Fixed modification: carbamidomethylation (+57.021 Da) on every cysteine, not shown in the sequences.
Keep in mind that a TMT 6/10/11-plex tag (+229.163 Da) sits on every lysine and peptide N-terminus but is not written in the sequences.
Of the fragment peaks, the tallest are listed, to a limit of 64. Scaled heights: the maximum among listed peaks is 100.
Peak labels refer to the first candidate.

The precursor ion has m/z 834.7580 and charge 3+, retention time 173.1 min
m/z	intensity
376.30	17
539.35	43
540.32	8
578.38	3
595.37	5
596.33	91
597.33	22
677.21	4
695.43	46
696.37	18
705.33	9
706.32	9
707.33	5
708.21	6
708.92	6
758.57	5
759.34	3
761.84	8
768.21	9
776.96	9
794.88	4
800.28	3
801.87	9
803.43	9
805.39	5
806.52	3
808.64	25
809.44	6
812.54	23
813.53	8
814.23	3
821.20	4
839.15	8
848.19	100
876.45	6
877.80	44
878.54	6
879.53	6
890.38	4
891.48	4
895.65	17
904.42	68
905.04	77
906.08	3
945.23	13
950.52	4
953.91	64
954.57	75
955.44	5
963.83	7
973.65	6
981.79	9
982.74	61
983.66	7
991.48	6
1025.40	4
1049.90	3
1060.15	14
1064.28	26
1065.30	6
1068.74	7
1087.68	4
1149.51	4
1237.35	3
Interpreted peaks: 376.30 -> y1 | 539.35 -> y2 | 596.33 -> y3 | 695.43 -> y4 | 808.64 -> y5 | 950.52 -> y7 | 805.39 -> b5 | 876.45 -> b6 | 991.48 -> b7 | 1149.51 -> b9 | 776.96 -> b12^2 | 812.54 -> b13^2 | 848.19 -> b14^2 | 904.42 -> b15^2 | 953.91 -> b16^2 | 982.74 -> b17^2 | 1064.28 -> b18^2 | 578.38 -> y3-H2O | 803.43 -> b13-H2O^2 | 839.15 -> b14-H2O^2 | 895.65 -> b15-H2O^2 | 945.23 -> b16-H2O^2 | 540.32 -> y2+i | 696.37 -> y4+i
Possible sequences:
  IDSLM(+15.99)ADGTCQDAAIVGYK - 99%
Modifications: oxidation on M5
Chemical formula: C101[13C]8H178N24[15N]2O36S2
Precursor mass error: -1.0 ppm
Matched intensity: 61%
Backbone bonds with an ion: 11 of 18
Protein match: Profilin-1 (Pfn1, P62963)
Residues: 8-26
Species: Rattus norvegicus
Neutral mass: 2501.252 Da
Specificity: one end was not made by the enzyme
Residues whose order the peaks leave open: I1-M5, G8-T9, C10-D12

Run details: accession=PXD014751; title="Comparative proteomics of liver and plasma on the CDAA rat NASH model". Sample species: Rattus norvegicus. Sample details: strain: Han Wistar (RjHan:WI); time: 12 weeks on diet; diet: CDAA and CSAA animals mixed in one TMT plex. Enzyme used for proteolysis: trypsin. Fragment spectra were generated by CID and measured on Orbitrap Fusion Lumos. Expect fragment mass errors of up to 0.5 m/z.